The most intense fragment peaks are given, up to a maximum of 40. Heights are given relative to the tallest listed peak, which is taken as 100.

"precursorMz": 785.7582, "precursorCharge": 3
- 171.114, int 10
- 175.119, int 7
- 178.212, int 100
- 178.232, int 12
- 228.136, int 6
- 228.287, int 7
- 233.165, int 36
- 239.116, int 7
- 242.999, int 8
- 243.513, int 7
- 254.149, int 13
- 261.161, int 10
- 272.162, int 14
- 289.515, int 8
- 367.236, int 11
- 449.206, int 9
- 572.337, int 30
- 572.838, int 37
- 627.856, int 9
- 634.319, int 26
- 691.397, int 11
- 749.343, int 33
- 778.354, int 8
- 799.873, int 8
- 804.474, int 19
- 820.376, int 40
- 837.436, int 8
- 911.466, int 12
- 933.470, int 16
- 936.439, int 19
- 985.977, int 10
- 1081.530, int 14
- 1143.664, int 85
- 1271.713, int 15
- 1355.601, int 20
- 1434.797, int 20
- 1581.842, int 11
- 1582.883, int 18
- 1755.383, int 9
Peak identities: [(175.119, "y1"), (233.165, "a2"), (261.161, "b2"), (572.337, "y8++"), (572.838, "y8++ isotope"), (627.856, "y9-NH3++"), (691.397, "y5"), (804.474, "y6"), (1143.664, "y8"), (1271.713, "y9"), (1434.797, "y10"), (1581.842, "y11")]
Shortlist:
#1 IFSAVQQFYQPK[+114.0429]IQQFLR | high
Mods: a diglycine remnant of ubiquitin on K12; Elemental formula: C111H167N29O28; Theoretical neutral mass: 2354.2535 Da; Intensity explained: 39%; Bond coverage: 8 of 17; Taxon: Homo sapiens; Order not shown by the fragments: I1-F2, S3-Q7, P11-K12, Q14-L17

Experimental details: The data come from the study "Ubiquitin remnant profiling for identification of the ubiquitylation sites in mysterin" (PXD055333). The origin of the sample is Homo sapiens. The sample: strain: HEK293T; material: cells; genotype: mysterin ATPase mutant (K2426A/K2775A) overexpression; extract: K-ε-GG ubiquitin remnant peptide enrichment. Enzymatic digestion was performed using trypsin. Fragmentation: HCD; instrument: Orbitrap Fusion Lumos.